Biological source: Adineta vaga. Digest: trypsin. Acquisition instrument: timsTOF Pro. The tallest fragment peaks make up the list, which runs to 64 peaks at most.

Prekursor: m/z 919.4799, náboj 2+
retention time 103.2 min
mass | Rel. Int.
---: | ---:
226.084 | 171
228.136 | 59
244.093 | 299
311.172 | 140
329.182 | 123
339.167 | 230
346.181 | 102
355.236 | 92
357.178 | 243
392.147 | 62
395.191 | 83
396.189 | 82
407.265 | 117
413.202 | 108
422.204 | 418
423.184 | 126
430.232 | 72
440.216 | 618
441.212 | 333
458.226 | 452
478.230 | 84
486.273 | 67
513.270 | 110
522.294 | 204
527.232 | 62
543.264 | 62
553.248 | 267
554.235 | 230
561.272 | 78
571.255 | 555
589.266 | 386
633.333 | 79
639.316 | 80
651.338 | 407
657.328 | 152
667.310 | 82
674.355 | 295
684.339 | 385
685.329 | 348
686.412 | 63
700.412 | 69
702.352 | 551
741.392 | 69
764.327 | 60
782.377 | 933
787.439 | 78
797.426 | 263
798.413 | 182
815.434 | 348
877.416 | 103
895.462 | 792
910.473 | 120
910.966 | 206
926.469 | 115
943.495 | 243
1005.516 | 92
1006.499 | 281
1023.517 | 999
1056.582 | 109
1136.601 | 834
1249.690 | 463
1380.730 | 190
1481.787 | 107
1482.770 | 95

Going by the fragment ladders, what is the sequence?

Precursor m/z = 919.4799, charge = 2+, neutral mass = 1836.945 Da.

In the y series, reading runs from the C-terminus and begins at water plus a proton (19.018):
y ion 407.265: +388.247 = a gap, not read here
y ion 522.294: +115.029 = D
y ion 651.338: +129.044 = E
y ion 782.377: +131.039 = M
y ion 895.462: +113.085 = L/I
y ion 1023.517: +128.055 = Q
y ion 1136.601: +113.084 = L/I
y ion 1249.690: +113.089 = L/I
y ion 1380.730: +131.040 = M
y ion 1481.787: +101.057 = T
Final y -> MH+: 356.17 = a gap, not read here

Start at 1.007 (a proton) and follow the b series from the N-terminus:
b2 244.093: +243.086 = tentatively D + Q, or E + N, or G + W, order unknown
b3 357.178: +113.085 = L/I
b4 458.226: +101.048 = T
b5 589.266: +131.040 = M
b6 702.352: +113.086 = L/I
b7 815.434: +113.082 = L/I
b8 943.495: +128.061 = Q
b9 1056.582: +113.087 = L/I

Putting the steps together: [243.086]LTMLLQLMED[388.247]. This is not a full sequence. Leu and Ile weigh the same, so both are written L.

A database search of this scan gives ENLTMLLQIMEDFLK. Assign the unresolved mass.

- EN: calculated 243.086, observed 243.086
- FLK: calculated 388.247, observed 388.247
Its calculated mass is 1836.937 Da, and the precursor gives 1836.945.

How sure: 99%
Fragment assignments: 407.265 y3, 522.294 y4, 651.338 y5, 782.377 y6, 895.462 y7, 1023.517 y8, 1136.601 y9, 1249.690 y10, 1380.730 y11, 1481.787 y12, 741.392 y12^2+, 244.093 b2, 357.178 b3, 458.226 b4, 589.266 b5, 702.352 b6, 815.434 b7, 943.495 b8, 1056.582 b9, 1005.516 y8-H2O, 1006.499 y8-NH3, 226.084 b2-H2O, 339.167 b3-H2O, 440.216 b4-H2O, 571.255 b5-H2O, 684.339 b6-H2O, 685.329 b6-NH3, 797.426 b7-H2O, 798.413 b7-NH3, 926.469 b8-NH3, 329.182 a3, 430.232 a4, 561.272 a5, 674.355 a6, 787.439 a7, 910.473 parent-H2O^2+, 910.966 parent-NH3^2+, 228.136 internal NL, 346.181 internal LTM, 355.236 internal LLQ, 392.147 internal EDF, 486.273 internal MLLQ